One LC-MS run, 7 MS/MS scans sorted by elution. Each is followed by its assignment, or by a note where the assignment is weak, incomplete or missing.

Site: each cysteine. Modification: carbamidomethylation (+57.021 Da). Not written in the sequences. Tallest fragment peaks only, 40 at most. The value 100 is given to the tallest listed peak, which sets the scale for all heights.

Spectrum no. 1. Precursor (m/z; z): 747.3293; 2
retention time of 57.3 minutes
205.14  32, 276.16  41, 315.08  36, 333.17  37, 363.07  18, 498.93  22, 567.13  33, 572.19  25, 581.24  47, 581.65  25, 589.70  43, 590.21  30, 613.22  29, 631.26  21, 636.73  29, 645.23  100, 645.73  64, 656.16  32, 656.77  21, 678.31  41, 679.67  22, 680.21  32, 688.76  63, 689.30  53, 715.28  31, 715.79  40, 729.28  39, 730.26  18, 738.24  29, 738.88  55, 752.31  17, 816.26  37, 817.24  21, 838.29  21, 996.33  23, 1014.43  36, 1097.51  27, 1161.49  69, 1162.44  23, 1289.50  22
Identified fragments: 205.14 y2, 333.17 y3, 581.24 y5, 678.31 y6, 838.29 y7, 276.16 b2, 656.16 b5, 816.26 b6, 1014.43 b8, 1161.49 b9, 1289.50 b10, 645.23 b10^2, 688.76 b11^2, 996.33 b8-H2O, 738.24 prec-H2O^2, 817.24 b6 13C, 1162.44 b9 13C
Possible sequences: {"M[+15.9949]KNHECPTFQSV": "99%"}
Chemical formula: C62H96N18O21S2 | Theoretical neutral mass: 1492.6439 Da | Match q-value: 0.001 | Cleavage: one end was not made by the enzyme

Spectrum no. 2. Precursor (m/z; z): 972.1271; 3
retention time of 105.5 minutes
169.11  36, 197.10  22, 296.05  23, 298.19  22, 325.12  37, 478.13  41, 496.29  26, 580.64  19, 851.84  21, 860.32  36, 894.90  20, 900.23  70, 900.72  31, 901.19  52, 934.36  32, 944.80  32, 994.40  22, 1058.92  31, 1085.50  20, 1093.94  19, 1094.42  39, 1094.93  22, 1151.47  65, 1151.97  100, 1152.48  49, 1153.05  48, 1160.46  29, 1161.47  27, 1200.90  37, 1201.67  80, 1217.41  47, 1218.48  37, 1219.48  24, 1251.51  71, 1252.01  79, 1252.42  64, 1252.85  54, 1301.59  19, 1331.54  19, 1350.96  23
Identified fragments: 934.36 y8, 1160.46 y10, 580.64 y10^2, 1217.41 y11, 851.84 y15^2, 944.80 y17^2, 994.40 y18^2, 1058.92 y19^2, 1094.42 y20^2, 1151.97 y21^2, 1200.90 y22^2, 1252.01 y23^2, 1301.59 y24^2, 296.05 b3-H2O, 496.29 b5-H2O, 1085.50 y20-NH3^2 or y20-H2O^2, 1218.48 y11 13C
Possible sequences: {"ESPVTVDAEVADDKQLGPEGACQQ[+0.9840]LEK": "45%", "ESPVTVDAEVADDKQLGPEGACQ[+0.9840]QLEK": "45%"}

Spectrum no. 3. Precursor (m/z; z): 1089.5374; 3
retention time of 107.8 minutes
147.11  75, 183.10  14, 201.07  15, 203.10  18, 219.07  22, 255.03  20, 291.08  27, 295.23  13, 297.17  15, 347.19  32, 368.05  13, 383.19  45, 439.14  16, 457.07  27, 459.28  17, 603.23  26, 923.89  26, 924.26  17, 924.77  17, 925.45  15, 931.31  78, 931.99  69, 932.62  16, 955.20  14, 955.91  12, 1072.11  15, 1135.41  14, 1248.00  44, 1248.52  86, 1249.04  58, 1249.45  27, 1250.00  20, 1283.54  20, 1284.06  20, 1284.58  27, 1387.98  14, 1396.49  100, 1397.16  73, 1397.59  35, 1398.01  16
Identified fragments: none made
Possible sequences: unidentified

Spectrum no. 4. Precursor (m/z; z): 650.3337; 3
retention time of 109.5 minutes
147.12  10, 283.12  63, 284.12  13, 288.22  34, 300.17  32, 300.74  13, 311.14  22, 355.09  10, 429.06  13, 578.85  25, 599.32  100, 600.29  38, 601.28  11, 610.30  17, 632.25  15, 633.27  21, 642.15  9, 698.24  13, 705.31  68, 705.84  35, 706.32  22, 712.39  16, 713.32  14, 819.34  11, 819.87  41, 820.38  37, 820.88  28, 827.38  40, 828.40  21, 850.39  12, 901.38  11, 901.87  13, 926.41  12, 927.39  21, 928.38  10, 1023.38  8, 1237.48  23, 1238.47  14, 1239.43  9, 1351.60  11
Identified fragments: 288.22 y2, 599.32 y5, 300.17 y5^2, 712.39 y6, 827.38 y7, 926.41 y8, 705.31 y12^2, 819.87 y14^2, 901.87 y15^2, 311.14 b2, 1023.38 b8, 1237.48 b10, 610.30 b10-H2O^2, 283.12 a2, 600.29 y5 13C, 828.40 y7 13C, 1238.47 b10 13C
Possible sequences: {"FYTKPPQ[+0.9840]CVDIPVDLR": "95%"}
Chemical formula: C89H137N21O26S | Theoretical neutral mass: 1947.9764 Da | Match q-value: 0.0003

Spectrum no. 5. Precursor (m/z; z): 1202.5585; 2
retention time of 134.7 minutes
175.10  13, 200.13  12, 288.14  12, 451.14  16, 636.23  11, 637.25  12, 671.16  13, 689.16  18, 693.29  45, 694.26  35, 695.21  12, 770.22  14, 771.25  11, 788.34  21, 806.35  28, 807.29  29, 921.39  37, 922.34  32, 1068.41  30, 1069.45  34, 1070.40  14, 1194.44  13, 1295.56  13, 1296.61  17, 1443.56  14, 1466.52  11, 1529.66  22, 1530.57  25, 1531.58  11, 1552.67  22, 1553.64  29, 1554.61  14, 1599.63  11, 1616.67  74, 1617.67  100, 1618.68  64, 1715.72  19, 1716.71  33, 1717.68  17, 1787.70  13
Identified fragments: 175.10 y1, 288.14 y2, 451.14 y3, 636.23 y5, 693.29 y6, 806.35 y7, 921.39 y8, 1068.41 y9, 1295.56 y11, 1529.66 y13, 1616.67 y14, 1715.72 y15, 200.13 b2, 689.16 b7, 1599.63 y14-NH3, 671.16 b7-H2O, 770.22 b8-H2O, 1466.52 b14-NH3, 788.34 b8 or y7-H2O, 1194.44 prec-NH3^2, 1530.57 y13 13C
Possible sequences: {"AQSSQ[+0.9840]DAVSSM[+15.9949]NLFDLGGQYLR": "80%", "AQ[+0.9840]SSQDAVSSM[+15.9949]NLFDLGGQYLR": "5%"}

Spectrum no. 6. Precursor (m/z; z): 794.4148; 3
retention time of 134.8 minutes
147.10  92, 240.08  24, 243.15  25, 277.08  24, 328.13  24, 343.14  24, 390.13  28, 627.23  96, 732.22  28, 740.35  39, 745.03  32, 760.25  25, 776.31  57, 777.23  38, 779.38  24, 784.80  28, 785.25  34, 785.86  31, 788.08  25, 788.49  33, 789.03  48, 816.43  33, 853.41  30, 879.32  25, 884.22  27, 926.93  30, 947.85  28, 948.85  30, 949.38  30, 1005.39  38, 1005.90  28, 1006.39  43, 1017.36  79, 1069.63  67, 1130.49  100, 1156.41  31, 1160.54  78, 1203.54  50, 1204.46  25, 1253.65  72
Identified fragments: none made
Possible sequences: unknown

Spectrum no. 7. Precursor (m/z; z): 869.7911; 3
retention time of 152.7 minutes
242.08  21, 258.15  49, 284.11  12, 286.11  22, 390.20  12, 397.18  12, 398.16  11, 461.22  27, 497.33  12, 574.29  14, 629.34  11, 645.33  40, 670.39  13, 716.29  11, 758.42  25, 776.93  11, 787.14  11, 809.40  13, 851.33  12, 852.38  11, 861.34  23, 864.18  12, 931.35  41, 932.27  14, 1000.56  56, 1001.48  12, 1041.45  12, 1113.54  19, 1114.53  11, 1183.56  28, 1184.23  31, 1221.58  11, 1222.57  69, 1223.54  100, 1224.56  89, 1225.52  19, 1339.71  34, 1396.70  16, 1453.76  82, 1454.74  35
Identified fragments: 629.34 y6, 716.29 y7, 787.14 y8, 931.35 y10, 1041.45 y21^2, 1183.56 y24^2, 242.08 b2, 864.18 prec-H2O^3, 932.27 y10 13C
Possible sequences: {"LQQ[+0.9840]GVSTTVAHLLDLVGSASGPGGWR": "35%"}

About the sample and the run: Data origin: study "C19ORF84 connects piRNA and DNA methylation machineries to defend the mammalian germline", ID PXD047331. Species of origin: Mus musculus. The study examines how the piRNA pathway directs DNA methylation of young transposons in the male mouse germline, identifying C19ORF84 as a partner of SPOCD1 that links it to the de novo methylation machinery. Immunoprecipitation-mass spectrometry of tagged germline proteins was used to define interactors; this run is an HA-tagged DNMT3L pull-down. The protein sample was treated with trypsin for digestion. MS/MS on Orbitrap Fusion Lumos, fragmentation by HCD. MS2 resolution: low (0.5 m/z tolerance).